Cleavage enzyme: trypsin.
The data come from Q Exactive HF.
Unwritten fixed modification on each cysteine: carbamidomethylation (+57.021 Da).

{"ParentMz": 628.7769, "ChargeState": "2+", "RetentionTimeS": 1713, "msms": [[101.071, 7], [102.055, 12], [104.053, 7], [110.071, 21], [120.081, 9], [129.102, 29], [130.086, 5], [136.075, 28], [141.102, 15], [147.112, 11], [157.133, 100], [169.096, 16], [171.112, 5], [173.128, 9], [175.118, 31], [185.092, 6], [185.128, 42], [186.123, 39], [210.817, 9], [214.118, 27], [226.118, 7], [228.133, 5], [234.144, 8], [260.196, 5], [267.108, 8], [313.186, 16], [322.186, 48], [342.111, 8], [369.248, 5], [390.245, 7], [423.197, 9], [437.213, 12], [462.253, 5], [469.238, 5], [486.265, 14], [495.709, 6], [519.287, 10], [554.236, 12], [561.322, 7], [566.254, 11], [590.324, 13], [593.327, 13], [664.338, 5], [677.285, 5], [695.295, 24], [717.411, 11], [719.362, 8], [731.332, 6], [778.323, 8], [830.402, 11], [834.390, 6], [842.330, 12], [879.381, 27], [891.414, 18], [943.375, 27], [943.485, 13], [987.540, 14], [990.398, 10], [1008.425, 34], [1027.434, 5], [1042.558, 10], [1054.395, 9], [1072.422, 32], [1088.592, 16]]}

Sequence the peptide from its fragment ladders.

In neutral form, the 2+ precursor at m/z 628.7769 has a mass of 1255.539 Da.

y series, reading in from the C-terminus, initial value water plus a proton (19.018):
y1 175.118: +156.100 = R
y2 322.186: +147.068 = F
y3 437.213: +115.027 = D
y4 566.254: +129.041 = E
y5 695.295: +129.041 = E
y6 842.330: +147.035 = M(+15.99)
y7 943.375: +101.045 = T
y8 1072.422: +129.047 = E
Going from the last y ion to the whole peptide (MH+): 184.12 = a gap consistent with A + L/I

The steps fix [gap 184.12]ETM[+15.9949]EEDFR, where a mass stands for residues that they leave open.

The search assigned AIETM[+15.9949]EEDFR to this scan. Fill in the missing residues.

AI weighs 184.121, for the gap of 184.12.
The whole peptide comes to 1255.539 Da, against 1255.539 measured.

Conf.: 0.99
Annotated peaks:
* 102.06 = imm E
* 104.05 = imm M
* 120.08 = imm F
* 157.13 = a2
* 175.12 = y1
* 185.13 = b2
* 322.19 = y2
* 437.21 = y3
* 566.25 = y4
* 677.29 = y5-H2O
* 695.30 = y5
* 842.33 = y6
* 879.38 = y7-CH4SO
* 943.38 = y7
* 1008.43 = y8-CH4SO
* 1072.42 = y8
Likely interfering peptide: APTGGGVGVVVESK, charge 2, m/z 628.85; its peaks: y1 147.11, b2 169.10, y2 234.14, y4 462.25, y5 561.32, y7 717.41, y11 987.54, y12 1088.59